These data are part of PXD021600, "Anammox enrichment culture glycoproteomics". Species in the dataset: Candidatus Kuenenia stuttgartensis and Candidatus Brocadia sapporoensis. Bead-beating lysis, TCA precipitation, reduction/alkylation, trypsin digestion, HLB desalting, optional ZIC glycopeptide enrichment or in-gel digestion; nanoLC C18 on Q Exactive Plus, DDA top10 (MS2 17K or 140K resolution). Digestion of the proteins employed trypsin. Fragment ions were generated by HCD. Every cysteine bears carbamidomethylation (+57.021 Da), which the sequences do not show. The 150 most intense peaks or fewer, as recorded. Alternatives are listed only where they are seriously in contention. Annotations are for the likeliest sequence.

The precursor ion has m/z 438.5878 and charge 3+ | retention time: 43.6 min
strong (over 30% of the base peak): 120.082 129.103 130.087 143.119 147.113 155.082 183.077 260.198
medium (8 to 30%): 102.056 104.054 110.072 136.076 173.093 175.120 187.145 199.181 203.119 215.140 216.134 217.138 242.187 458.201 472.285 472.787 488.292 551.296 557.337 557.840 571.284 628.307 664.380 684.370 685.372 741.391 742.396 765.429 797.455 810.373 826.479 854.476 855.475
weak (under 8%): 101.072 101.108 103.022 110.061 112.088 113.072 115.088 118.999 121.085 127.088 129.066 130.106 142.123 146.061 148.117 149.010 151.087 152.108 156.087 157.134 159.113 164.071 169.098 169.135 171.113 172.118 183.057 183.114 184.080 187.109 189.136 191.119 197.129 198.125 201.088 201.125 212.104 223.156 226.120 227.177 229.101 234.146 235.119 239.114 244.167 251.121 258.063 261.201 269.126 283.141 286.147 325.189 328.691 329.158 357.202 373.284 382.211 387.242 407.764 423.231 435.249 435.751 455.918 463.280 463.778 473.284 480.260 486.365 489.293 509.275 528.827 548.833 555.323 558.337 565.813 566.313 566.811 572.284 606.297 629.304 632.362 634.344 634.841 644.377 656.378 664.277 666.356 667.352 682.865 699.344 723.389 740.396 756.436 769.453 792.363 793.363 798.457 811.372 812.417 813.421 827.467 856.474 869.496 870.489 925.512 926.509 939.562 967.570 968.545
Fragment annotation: 147.113 y1; 260.198 y2; 373.284 y3; 187.145 y3^2+; 486.365 y4; 407.764 y7^2+; 472.285 y8^2+; 528.827 y9^2+; 557.337 y10^2+; 201.088 b2; 129.103 y1-18; 130.087 y1-17; 242.187 y2-18; 463.280 y8-18^2+; 183.077 b2-18; 810.373 b8-18; 102.056 a1; 173.093 a2; 329.158 int(RGD); 458.201 int(ERGD); 101.108 immonium K; 112.088 immonium R-17; 130.106 y1-18 iso1; 148.117 y1 iso1; 184.080 b2-18 iso1; 261.201 y2 iso1; 463.778 y8-18^2+ iso1; 472.787 y8^2+ iso1; 473.284 y8^2+ iso2; 557.840 y10^2+ iso1; 558.337 y10^2+ iso2; 811.372 b8-18 iso1
Match: EAGLERGDIIIK (secure)
Chemical formula: C57H100N16O19
Matched intensity: 39%
Bonds covered: 8 of 11
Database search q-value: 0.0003
Observed mass: 1312.742 Da
Order not shown by the fragments: E1-A2, R6-D8